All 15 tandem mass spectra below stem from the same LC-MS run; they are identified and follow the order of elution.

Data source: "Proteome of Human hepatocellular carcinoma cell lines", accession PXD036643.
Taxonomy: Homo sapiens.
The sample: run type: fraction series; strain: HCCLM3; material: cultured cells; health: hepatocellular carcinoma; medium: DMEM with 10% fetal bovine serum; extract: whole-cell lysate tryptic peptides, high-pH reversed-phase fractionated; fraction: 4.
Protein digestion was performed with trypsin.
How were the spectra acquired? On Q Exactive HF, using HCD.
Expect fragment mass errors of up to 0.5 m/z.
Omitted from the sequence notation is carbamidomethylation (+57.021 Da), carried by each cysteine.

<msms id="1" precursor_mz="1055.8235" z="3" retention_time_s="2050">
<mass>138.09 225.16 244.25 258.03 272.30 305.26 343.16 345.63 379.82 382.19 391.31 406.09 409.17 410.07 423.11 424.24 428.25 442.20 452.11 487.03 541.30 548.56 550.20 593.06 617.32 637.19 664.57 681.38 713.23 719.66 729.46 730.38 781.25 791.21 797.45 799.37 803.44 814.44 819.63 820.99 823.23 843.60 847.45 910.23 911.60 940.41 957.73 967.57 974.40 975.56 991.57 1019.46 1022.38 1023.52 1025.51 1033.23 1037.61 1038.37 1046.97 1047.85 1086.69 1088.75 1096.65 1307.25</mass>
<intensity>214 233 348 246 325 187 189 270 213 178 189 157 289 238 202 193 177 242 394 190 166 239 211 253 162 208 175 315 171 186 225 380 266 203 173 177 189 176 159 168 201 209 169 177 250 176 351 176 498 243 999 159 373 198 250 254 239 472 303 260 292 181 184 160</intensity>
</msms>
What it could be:
1. SPHSPSPIATPPSQSSSCSDAPM[+15.9949]LSTVHSAK at M+1 [99%]
Explained peaks: 305.26 -> y3, 442.20 -> y4, 541.30 -> y5, 729.46 -> y7, 847.45 -> y16++, 1046.97 -> y20++, 409.17 -> b4, 345.63 -> b7++, 803.44 -> b8, 1088.75 -> b22++, 814.44 -> b17-H2O++, 637.19 -> y18+++ or y12++, 1086.69 -> y10 or y21-H2O++

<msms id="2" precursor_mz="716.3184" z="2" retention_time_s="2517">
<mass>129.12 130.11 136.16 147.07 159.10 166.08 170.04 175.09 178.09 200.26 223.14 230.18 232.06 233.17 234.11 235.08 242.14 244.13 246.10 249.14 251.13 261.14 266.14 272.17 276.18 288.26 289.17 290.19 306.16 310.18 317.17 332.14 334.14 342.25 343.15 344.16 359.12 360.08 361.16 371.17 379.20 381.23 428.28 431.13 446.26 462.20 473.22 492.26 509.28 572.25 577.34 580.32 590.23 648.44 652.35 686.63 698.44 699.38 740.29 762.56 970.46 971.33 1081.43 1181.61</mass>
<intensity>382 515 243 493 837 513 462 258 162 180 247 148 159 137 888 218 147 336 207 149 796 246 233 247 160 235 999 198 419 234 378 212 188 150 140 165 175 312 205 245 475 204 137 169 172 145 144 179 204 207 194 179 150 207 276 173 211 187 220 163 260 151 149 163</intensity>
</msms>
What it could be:
1. WFQTECAQAYK [99%]
Explained peaks: 147.07 -> y1, 310.18 -> y2, 381.23 -> y3, 509.28 -> y4, 580.32 -> y5, 740.29 -> y6, 970.46 -> y8, 334.14 -> b2, 462.20 -> b3, 129.12 -> y1-H2O, 130.11 -> y1-NH3, 492.26 -> y4-NH3, 1081.43 -> y9-NH3, 306.16 -> a2, 136.16 -> Imm-Y, 971.33 -> y8 isotope

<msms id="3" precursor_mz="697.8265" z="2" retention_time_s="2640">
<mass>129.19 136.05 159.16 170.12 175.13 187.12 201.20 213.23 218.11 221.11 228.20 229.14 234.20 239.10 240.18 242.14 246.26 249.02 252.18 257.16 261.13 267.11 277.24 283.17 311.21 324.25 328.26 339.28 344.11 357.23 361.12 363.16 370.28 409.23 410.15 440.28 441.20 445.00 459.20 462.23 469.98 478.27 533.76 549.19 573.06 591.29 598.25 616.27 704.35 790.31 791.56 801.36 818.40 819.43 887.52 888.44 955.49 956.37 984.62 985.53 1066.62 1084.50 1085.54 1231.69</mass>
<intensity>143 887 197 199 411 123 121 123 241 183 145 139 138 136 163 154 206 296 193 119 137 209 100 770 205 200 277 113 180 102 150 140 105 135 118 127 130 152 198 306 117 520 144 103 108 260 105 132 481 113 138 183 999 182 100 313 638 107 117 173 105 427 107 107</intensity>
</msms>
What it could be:
1. YFEHNLETWR [99%]
Explained peaks: 175.13 -> y1, 361.12 -> y2, 462.23 -> y3, 591.29 -> y4, 704.35 -> y5, 818.40 -> y6, 955.49 -> y7, 478.27 -> y7++, 1084.50 -> y8, 1231.69 -> y9, 616.27 -> y9++, 311.21 -> b2, 440.28 -> b3, 801.36 -> y6-NH3, 283.17 -> a2, 549.19 -> a4, 159.16 -> Imm-W, 819.43 -> y6 isotope, 956.37 -> y7 isotope, 1085.54 -> y8 isotope

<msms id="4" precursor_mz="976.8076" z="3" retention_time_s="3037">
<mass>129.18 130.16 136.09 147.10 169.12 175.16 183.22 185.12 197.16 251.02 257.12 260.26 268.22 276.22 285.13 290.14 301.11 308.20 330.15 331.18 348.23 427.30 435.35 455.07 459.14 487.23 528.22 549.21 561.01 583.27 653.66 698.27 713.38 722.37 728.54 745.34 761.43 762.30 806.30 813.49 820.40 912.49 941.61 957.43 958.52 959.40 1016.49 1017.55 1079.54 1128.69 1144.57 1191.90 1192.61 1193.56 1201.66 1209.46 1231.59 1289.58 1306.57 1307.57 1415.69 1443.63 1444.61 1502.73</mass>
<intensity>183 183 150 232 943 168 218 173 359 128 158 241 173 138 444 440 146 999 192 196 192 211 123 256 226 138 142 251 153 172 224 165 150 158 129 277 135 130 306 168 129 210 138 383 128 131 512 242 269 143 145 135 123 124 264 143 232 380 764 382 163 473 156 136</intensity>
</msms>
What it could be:
1. PVPSYIQRPDYADHPLGMSESEQALK [90%]
Explained peaks: 147.10 -> y1, 260.26 -> y2, 331.18 -> y3, 1079.54 -> y10, 1192.61 -> y11, 1289.58 -> y12, 1193.56 -> y21++, 197.16 -> b2, 941.61 -> b8, 1502.73 -> b13, 820.40 -> b14++, 129.18 -> y1-H2O, 276.22 -> b3-H2O, 169.12 -> a2, 136.09 -> Imm-Y

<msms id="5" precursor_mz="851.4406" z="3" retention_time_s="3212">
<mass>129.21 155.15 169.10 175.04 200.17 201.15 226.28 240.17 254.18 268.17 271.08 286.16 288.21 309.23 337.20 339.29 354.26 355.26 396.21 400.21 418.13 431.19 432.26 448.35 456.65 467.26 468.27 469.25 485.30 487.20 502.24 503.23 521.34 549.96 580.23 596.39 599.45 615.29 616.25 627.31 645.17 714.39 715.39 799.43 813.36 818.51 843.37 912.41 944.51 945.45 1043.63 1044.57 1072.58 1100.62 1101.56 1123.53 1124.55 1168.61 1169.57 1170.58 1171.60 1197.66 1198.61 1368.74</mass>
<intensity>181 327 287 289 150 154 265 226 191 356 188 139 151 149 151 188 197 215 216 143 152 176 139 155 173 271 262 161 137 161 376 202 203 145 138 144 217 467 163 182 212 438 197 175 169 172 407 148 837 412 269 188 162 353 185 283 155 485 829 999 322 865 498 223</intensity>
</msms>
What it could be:
1. TAPSTNSSAPAVVGNPGVTEVLAQQR at M+1 [90%]
Explained peaks: 175.04 -> y1, 431.19 -> y3, 502.24 -> y4, 615.29 -> y5, 714.39 -> y6, 843.37 -> y7, 944.51 -> y8, 1043.63 -> y9, 1100.62 -> y10, 1197.66 -> y11, 599.45 -> y11++, 1368.74 -> y13, 286.16 -> y2-NH3, 155.15 -> b2-H2O, 799.43 -> b9-H2O, 616.25 -> y5 isotope, 715.39 -> y6 isotope, 945.45 -> y8 isotope, 1044.57 -> y9 isotope, 1101.56 -> y10 isotope, 1198.61 -> y11 isotope

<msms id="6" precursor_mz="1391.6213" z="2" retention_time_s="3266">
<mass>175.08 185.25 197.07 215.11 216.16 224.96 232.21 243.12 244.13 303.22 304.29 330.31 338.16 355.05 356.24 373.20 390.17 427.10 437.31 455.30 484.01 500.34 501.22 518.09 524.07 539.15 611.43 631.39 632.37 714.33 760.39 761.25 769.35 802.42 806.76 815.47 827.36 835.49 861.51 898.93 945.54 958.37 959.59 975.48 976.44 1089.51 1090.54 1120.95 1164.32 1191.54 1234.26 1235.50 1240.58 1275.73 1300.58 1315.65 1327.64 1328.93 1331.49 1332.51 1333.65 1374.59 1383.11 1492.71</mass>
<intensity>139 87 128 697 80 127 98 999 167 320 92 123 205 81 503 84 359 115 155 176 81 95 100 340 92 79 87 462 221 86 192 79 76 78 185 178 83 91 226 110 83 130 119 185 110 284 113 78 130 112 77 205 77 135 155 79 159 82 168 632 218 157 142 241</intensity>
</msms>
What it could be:
1. EIIVSSFSCEHCGWNNTEIQSAGR at M+1 [99%]
Explained peaks: 175.08 -> y1, 232.21 -> y2, 303.22 -> y3, 390.17 -> y4, 518.09 -> y5, 631.39 -> y6, 760.39 -> y7, 861.51 -> y8, 975.48 -> y9, 1089.51 -> y10, 1332.51 -> y12, 1492.71 -> y13, 815.47 -> y14++, 1120.95 -> y19++, 243.12 -> b2, 356.24 -> b3, 455.30 -> b4, 373.20 -> y4-NH3, 500.34 -> y5-H2O, 501.22 -> y5-NH3, 958.37 -> y9-NH3, 1315.65 -> y12-NH3, 338.16 -> b3-H2O, 437.31 -> b4-H2O, 611.43 -> b6-H2O, 215.11 -> a2, 835.49 -> a8, 1275.73 -> y11 or b22++, 632.37 -> y6 isotope, 761.25 -> y7 isotope, 976.44 -> y9 isotope, 1090.54 -> y10 isotope, 1333.65 -> y12 isotope

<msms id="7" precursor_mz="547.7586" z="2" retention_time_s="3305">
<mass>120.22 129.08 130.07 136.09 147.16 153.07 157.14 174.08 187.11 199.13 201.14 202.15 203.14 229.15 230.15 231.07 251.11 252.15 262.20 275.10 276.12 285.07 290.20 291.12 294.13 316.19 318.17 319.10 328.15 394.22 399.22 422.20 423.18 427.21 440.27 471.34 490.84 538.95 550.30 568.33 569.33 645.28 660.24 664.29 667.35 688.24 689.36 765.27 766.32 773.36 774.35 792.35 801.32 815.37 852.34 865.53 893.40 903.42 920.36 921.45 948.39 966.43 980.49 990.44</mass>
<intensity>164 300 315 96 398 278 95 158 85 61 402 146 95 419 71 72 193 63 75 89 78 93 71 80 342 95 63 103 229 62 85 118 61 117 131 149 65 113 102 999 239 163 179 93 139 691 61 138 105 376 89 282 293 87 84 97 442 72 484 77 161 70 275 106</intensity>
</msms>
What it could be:
1. NSTFSEIFK + a sodium ion in place of a proton (+21.982 Da) (site open) [90%]
Explained peaks: 147.16 -> y1, 294.13 -> y2, 645.28 -> y5, 792.35 -> y6, 893.40 -> y7, 980.49 -> y8, 490.84 -> y8++, 688.24 -> b6, 801.32 -> b7, 948.39 -> b8, 129.08 -> y1-H2O, 130.07 -> y1-NH3, 285.07 -> b3-H2O, 174.08 -> a2, 275.10 -> a3, 422.20 -> a4, 660.24 -> a6, 538.95 -> p-H2O++, 689.36 -> b6 isotope

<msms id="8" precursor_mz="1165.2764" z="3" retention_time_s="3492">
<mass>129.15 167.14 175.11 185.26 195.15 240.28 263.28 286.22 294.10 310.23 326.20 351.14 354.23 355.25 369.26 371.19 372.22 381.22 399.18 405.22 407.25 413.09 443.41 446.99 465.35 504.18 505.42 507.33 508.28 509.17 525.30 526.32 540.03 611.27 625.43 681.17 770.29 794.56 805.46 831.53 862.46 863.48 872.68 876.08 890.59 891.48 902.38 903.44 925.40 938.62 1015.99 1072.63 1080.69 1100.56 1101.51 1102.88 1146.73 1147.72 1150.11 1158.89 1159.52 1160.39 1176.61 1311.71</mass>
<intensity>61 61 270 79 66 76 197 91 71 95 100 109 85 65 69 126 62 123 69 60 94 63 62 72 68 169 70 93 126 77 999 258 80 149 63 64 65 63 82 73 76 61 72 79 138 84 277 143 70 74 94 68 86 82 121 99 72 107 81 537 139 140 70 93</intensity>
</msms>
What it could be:
1. KQDAETPPPPDPPAPETLLAPPPLPSTPDPPRR at M+2 [90%]
Explained peaks: 175.11 -> y1, 525.30 -> y4, 263.28 -> y4++, 369.26 -> y6++, 925.40 -> y8, 862.46 -> y16++, 129.15 -> b2++, 443.41 -> b4, 770.29 -> b7, 1176.61 -> b11, 507.33 -> y4-H2O, 508.28 -> y4-NH3, 1311.71 -> y12-H2O, 240.28 -> b2-NH3, 354.23 -> b3-H2O, 1159.52 -> b11-NH3, 526.32 -> y4 isotope

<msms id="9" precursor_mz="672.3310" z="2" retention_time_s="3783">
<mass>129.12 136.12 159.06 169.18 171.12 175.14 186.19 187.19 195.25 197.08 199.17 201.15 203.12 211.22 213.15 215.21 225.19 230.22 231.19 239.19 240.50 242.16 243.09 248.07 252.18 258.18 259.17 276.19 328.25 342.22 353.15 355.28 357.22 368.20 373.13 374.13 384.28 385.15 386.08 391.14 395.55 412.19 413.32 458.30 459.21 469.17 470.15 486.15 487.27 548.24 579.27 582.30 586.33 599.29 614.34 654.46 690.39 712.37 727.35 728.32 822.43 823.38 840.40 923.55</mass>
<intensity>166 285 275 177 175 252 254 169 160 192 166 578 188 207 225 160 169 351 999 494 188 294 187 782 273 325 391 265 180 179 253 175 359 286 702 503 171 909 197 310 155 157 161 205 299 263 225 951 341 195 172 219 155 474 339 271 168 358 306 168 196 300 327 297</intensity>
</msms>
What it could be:
1. QFDIQLLTHND [99%]
Explained peaks: 248.07 -> y2, 385.15 -> y3, 486.15 -> y4, 599.29 -> y5, 712.37 -> y6, 840.40 -> y7, 276.19 -> b2, 391.14 -> b3, 469.17 -> y4-NH3, 822.43 -> y7-H2O, 258.18 -> b2-H2O, 259.17 -> b2-NH3, 373.13 -> b3-H2O, 727.35 -> b6-H2O, 386.08 -> y3 isotope, 487.27 -> y4 isotope

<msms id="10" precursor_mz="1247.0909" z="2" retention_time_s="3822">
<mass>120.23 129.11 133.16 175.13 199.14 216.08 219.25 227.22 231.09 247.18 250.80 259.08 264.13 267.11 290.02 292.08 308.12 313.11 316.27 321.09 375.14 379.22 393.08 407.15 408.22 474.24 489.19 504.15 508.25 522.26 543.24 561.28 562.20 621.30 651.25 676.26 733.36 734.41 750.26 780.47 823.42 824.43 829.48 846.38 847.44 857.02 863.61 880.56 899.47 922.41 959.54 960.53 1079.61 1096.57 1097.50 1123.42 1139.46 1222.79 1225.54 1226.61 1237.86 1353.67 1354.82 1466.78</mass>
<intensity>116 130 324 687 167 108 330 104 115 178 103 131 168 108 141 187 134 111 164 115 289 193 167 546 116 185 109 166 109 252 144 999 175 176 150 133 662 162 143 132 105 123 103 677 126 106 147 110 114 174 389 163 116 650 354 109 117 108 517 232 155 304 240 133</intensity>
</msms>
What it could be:
1. VFCMTEEELKEHLLGDSAIDR at M+1 [99%]
Explained peaks: 175.13 -> y1, 290.02 -> y2, 474.24 -> y4, 561.28 -> y5, 676.26 -> y6, 733.36 -> y7, 846.38 -> y8, 959.54 -> y9, 1096.57 -> y10, 1225.54 -> y11, 1353.67 -> y12, 1466.78 -> y13, 1123.42 -> y19++, 247.18 -> b2, 407.15 -> b3, 1139.46 -> b9, 880.56 -> b14++, 543.24 -> y5-H2O, 829.48 -> y8-NH3, 621.30 -> b5-H2O, 750.26 -> b6-H2O, 219.25 -> a2, 379.22 -> a3, 1237.86 -> p-H2O++, 408.22 -> b3 isotope, 562.20 -> y5 isotope, 734.41 -> y7 isotope, 847.44 -> y8 isotope, 960.53 -> y9 isotope, 1097.50 -> y10 isotope, 1226.61 -> y11 isotope, 1354.82 -> y12 isotope

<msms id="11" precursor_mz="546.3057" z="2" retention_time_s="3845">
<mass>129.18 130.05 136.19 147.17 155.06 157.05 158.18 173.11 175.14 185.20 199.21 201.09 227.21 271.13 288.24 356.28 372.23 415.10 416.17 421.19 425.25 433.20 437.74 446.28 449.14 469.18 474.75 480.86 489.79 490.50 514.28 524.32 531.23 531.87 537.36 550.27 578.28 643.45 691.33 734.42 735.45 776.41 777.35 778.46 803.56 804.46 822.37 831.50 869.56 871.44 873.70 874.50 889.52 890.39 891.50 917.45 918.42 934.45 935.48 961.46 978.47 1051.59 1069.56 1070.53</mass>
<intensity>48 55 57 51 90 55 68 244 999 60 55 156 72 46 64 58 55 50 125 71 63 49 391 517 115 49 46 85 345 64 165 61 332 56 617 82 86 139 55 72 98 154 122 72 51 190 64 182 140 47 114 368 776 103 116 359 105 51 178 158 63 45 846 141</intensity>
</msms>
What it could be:
1. LSPEELLLR with a sodium ion in place of a proton (+21.982 Da); the site is not settled [90%]
Explained peaks: 175.14 -> y1, 288.24 -> y2, 514.28 -> y4, 643.45 -> y5, 891.50 -> y7, 446.28 -> y7++, 978.47 -> y8, 489.79 -> y8++, 201.09 -> b2, 449.14 -> b4, 578.28 -> b5, 691.33 -> b6, 804.46 -> b7, 917.45 -> b8, 157.05 -> y1-H2O, 158.18 -> y1-NH3, 271.13 -> y2-NH3, 874.50 -> y7-NH3, 961.46 -> y8-NH3, 480.86 -> y8-H2O++, 173.11 -> a2, 421.19 -> a4, 550.27 -> a5, 776.41 -> y6-H2O or a7, 537.36 -> p-H2O++, 918.42 -> b8 isotope

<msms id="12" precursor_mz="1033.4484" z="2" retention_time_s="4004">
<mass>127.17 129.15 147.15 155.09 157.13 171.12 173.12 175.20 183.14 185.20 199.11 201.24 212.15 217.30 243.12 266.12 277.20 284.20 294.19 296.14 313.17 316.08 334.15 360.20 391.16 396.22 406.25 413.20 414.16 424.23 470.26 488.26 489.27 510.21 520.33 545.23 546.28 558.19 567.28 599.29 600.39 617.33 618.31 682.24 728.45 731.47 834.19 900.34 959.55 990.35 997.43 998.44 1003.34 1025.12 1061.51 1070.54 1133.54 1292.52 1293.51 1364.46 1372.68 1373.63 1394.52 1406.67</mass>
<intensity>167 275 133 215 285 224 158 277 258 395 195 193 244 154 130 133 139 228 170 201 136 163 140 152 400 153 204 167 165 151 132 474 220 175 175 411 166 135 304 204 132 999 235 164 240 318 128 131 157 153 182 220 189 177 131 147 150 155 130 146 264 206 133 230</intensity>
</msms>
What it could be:
1. LATGSDDNCAAFFEGPPFK plus a sodium ion in place of a proton (+21.982 Da), site not determined [90%]
Explained peaks: 147.15 -> y1, 294.19 -> y2, 391.16 -> y3, 488.26 -> y4, 990.35 -> y8, 1061.51 -> y9, 1292.52 -> y11, 1406.67 -> y12, 185.20 -> b2, 129.15 -> y1-H2O, 470.26 -> y4-H2O, 157.13 -> a2, 545.23 -> b6 or y5, 1293.51 -> y11 isotope

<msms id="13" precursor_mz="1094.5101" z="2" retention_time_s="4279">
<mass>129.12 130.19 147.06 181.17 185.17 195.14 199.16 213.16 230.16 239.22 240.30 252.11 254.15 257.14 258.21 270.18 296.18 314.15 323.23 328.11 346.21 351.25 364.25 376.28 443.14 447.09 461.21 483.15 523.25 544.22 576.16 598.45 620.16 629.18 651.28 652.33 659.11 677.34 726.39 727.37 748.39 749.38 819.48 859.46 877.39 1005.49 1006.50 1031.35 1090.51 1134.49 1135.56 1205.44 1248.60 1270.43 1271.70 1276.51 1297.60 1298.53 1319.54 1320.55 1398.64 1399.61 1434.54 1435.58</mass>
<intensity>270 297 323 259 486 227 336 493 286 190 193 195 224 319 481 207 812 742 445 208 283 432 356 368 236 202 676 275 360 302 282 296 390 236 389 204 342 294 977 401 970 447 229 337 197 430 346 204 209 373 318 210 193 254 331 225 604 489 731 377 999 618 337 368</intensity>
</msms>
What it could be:
1. DPTFDTITYEWAPPGVTQK and a sodium ion in place of a proton (+21.982 Da), position not fixed by the fragments [90%]
Explained peaks: 147.06 -> y1, 376.28 -> y3, 629.18 -> y6, 726.39 -> y7, 1134.49 -> y10, 1297.60 -> y11, 1398.64 -> y12, 213.16 -> b2, 314.15 -> b3, 461.21 -> b4, 576.16 -> b5, 677.34 -> b6, 1205.44 -> b10, 129.12 -> y1-H2O, 257.14 -> y2-H2O, 195.14 -> b2-H2O, 296.18 -> b3-H2O, 443.14 -> b4-H2O, 185.17 -> a2, 727.37 -> y7 isotope, 1135.56 -> y10 isotope, 1298.53 -> y11 isotope, 1399.61 -> y12 isotope

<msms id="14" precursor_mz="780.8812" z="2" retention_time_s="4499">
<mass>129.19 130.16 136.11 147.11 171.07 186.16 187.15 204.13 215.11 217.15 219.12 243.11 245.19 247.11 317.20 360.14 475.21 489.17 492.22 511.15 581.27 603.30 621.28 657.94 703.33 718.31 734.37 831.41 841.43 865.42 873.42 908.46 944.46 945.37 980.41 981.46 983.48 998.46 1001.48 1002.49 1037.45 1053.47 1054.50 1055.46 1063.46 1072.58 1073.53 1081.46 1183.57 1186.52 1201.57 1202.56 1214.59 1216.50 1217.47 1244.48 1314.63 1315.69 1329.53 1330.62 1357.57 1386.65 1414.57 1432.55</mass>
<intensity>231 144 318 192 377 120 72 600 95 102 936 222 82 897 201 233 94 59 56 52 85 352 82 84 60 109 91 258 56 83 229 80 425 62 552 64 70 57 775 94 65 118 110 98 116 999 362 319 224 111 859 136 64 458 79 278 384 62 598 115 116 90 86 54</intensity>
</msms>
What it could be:
1. DMLEAGILDTYLGK plus a sodium ion in place of a proton (+21.982 Da), site not determined [90%]
Explained peaks: 147.11 -> y1, 204.13 -> y2, 317.20 -> y3, 581.27 -> y5, 718.31 -> y6, 831.41 -> y7, 944.46 -> y8, 1001.48 -> y9, 1072.58 -> y10, 1201.57 -> y11, 1314.63 -> y12, 657.94 -> y12++, 247.11 -> b2, 360.14 -> b3, 489.17 -> b4, 980.41 -> b9, 1081.46 -> b10, 1244.48 -> b11, 1357.57 -> b12, 1414.57 -> b13, 186.16 -> y2-H2O, 983.48 -> y9-H2O, 492.22 -> y9-H2O++, 1183.57 -> y11-H2O, 1063.46 -> b10-H2O, 219.12 -> a2, 1053.47 -> a10, 1386.65 -> a13, 136.11 -> Imm-Y, 945.37 -> y8 isotope, 981.46 -> b9 isotope, 1002.49 -> y9 isotope, 1073.53 -> y10 isotope, 1202.56 -> y11 isotope, 1315.69 -> y12 isotope

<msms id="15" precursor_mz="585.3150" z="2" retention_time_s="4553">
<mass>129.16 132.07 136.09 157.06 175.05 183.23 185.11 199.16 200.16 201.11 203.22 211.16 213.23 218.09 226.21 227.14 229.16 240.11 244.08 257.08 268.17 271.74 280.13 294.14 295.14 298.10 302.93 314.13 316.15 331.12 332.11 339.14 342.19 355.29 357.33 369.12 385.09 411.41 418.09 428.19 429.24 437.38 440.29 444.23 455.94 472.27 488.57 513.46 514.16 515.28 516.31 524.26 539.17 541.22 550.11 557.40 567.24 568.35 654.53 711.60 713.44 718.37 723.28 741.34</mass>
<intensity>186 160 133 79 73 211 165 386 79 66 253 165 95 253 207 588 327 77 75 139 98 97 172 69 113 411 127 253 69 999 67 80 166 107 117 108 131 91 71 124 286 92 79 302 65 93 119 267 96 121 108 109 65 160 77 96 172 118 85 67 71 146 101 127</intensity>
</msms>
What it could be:
1. CGLLPISPEAL [99%]
Explained peaks: 132.07 -> y1, 203.22 -> y2, 429.24 -> y4, 516.31 -> y5, 218.09 -> b2, 331.12 -> b3, 444.23 -> b4, 541.22 -> b5, 741.34 -> b7, 185.11 -> y2-H2O, 713.44 -> a7, 314.13 -> y3-H2O or b3-NH3